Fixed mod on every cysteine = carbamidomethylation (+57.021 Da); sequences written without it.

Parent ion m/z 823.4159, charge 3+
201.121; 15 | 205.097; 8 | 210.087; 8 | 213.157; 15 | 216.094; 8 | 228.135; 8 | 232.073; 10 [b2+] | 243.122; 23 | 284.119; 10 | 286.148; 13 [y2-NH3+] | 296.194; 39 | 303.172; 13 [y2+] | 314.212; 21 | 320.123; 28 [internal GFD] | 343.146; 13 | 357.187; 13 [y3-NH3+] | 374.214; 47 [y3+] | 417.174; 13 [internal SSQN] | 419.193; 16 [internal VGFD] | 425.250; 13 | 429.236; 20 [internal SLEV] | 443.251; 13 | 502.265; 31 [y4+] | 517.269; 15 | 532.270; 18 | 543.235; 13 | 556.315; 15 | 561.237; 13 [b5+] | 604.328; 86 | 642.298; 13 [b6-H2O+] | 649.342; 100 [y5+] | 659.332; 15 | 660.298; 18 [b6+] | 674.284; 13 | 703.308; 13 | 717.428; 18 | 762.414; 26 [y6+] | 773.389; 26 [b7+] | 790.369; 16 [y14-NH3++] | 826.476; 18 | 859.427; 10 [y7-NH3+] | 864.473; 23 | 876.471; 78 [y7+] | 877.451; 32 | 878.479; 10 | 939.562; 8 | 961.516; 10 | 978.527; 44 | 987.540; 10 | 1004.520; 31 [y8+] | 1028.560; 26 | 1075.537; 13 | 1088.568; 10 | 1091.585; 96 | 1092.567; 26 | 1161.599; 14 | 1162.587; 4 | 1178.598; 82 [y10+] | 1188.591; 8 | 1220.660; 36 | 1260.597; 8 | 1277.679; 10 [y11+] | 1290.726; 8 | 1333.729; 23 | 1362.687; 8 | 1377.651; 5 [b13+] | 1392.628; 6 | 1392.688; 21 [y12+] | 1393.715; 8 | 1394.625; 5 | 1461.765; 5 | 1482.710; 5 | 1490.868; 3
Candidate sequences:
- ACSLEVLVGFDVSSQNIFQAQR 99%
Molecular formula: C107H170N30O35S
Monoisotopic mass: 2467.2166 Da
Precursor mass error: +3.8 ppm
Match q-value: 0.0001
Order not fixed by the main ion series: A1-C2, S3-E5, V8-F10, Q21-R22

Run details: The origin of the sample is Oncorhynchus mykiss. Protein digestion was performed with trypsin. Measurements were performed with TripleTOF 5600 as the instrument.